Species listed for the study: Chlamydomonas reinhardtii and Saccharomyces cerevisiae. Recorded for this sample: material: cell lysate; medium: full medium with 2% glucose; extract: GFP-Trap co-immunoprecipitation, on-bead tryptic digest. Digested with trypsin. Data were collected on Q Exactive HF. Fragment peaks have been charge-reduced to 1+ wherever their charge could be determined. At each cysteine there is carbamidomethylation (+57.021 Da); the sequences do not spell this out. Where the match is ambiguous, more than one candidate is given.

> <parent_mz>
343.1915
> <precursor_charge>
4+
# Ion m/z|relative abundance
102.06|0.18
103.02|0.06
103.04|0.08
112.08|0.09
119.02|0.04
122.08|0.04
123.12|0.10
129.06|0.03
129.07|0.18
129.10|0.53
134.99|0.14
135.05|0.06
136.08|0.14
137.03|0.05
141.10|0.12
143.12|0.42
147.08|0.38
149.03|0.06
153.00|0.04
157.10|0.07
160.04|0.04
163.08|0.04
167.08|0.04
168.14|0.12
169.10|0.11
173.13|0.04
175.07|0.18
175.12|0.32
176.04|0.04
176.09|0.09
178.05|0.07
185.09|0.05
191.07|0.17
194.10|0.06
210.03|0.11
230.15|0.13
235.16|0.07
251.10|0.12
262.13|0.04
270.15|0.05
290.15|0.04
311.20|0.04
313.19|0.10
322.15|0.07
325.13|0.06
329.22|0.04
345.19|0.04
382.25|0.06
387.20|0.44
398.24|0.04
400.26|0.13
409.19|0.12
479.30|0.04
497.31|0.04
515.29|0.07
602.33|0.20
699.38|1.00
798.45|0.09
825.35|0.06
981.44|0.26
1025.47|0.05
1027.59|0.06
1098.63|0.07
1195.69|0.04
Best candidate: SSPATKVPSKPDR
How sure: 0.99
Could also be: n/a
Error: +0.6 ppm
Explained intensity: 43%
Backbone bonds with an ion: 10 of 12
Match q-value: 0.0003
From protein: FACT complex subunit SPT16 (SPT16, P32558)
Residues: 459-471
Stretches of unproven order: T5-K6
Fragment assignments:
| m/z | ion |
|---|---|
| 147.08 | a2 |
| 175.07 | b2 |
| 175.12 | y1 |
| 194.10 | y3 2+ |
| 270.15 | internal PAT |
| 290.15 | y2 |
| 313.19 | internal PSK |
| 329.22 | internal TKV |
| 387.20 | y3 |
| 398.24 | internal PATK |
| 400.26 | internal ATKV |
| 497.31 | internal PATKV |
| 515.29 | y4 |
| 602.33 | y5 |
| 699.38 | y6 |
| 798.45 | y7 |
| 1027.59 | y9 |
| 1098.63 | y10 |
| 1195.69 | y11 |